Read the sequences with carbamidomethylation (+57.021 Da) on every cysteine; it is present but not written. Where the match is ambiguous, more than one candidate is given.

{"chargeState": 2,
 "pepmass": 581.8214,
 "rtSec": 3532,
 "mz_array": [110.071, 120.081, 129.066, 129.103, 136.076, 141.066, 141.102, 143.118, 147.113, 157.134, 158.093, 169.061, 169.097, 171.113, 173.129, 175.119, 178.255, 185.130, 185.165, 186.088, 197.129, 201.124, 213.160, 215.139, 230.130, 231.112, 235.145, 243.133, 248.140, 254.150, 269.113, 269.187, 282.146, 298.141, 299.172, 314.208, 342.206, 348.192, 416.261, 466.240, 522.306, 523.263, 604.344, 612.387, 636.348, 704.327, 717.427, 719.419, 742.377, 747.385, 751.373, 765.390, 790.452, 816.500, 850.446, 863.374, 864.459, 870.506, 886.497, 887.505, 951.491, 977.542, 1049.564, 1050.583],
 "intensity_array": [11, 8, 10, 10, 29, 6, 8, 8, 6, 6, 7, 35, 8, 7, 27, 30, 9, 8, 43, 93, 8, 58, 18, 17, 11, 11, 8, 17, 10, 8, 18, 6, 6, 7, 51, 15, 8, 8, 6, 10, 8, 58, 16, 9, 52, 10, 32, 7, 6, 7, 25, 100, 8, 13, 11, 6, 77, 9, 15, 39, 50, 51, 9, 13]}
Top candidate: GQLVEIGGSFR
P(correct): 90%
Monoisotopic mass: 1161.6142 Da; Error: +12.1 ppm; Intensity explained: 54%; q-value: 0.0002; Order taken from the database: G1-Q2, G8-F10
Fragment matches: immonium F (120.081); internal-IG-CO (143.118); a2 (158.093); b2-NH3 (169.061); internal-IG (171.113); y1 (175.119); internal-LV-CO (185.165); b2 (186.088); internal-LV (213.160); internal-EI-CO (215.139); internal-EI (243.133); b3-NH3 (282.146); b3 (299.172); internal-LVE (342.206); y4 (466.240); y5 (523.263); y6 (636.348); y7-H2O (747.385); y7 (765.390); y8 (864.459); y9 (977.542)

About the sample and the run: The sample analysed here came from Moorella thermoacetica ATCC 39073. Sample conditions: strain: ATCC 39073. Proteins were cut into peptides with trypsin. Which instrument and fragmentation? Orbitrap Fusion Lumos and HCD.